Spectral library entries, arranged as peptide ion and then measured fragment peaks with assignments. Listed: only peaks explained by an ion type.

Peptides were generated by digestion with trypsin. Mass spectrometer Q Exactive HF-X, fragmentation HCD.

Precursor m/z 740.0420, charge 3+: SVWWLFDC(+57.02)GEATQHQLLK
120.083 94 F immonium
129.104 77 y1-H2O
147.115 118 y1
159.094 999 W immonium
159.115 461 a2
187.111 149 b2
260.201 91 y2
272.181 96 internal WL-CO
300.176 82 internal WL
345.176 185 internal WW-CO
373.172 232 internal WW
373.282 54 y3
486.257 54 internal WWL
501.346 72 y4
638.409 94 y5
642.831 156 y11^2+
700.345 155 y12^2+
773.880 316 y13^2+
830.424 325 y14^2+
867.517 90 y7
923.466 143 y15^2+
938.556 119 y8
1016.504 56 y16^2+
1124.621 105 y10
1284.660 62 y11
1399.688 65 y12
1546.750 57 y13
Reliability: 99%